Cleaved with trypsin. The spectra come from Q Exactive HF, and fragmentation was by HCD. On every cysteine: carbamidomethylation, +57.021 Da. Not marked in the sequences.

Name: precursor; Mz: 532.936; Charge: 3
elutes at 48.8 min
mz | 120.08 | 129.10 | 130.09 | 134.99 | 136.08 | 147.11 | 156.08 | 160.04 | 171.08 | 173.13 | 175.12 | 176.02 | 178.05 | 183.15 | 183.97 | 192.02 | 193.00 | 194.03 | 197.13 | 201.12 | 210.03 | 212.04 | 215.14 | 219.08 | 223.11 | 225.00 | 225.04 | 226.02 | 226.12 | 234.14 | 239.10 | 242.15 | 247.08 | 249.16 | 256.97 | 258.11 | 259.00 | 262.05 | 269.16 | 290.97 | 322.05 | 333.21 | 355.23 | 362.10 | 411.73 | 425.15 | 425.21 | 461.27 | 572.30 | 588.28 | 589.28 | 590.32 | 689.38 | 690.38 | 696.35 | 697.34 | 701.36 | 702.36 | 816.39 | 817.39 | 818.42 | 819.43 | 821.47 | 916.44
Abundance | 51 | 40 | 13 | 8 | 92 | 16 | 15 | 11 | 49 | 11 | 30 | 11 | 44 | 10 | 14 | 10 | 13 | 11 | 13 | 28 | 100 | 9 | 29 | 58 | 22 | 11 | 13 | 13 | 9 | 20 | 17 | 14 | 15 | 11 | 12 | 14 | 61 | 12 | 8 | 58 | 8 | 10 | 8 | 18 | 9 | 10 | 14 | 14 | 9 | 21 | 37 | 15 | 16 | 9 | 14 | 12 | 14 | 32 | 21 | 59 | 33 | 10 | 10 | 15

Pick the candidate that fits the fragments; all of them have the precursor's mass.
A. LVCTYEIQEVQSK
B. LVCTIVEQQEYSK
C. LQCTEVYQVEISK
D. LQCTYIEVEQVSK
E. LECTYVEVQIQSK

Option D: LQCTYIEVEQVSK. b and y ions matched in the spectrum: 4 for A, 2 for B, 3 for C, 7 for D and 2 for E.

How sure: confident
Interpreted peaks: [(147.11, "y1"), (234.14, "y2"), (333.21, "y3"), (461.27, "y4"), (590.32, "y5"), (689.38, "y6"), (242.15, "b2"), (129.10, "y1-H2O"), (130.09, "y1-NH3"), (572.30, "y5-H2O"), (136.08, "Y immonium")]
Likely also present: DMDLYSYR, charge 2, m/z 531.73; its peaks: y1 175.12, b2 247.08, b3 362.10, y4 588.28, y5 701.36, y6 816.39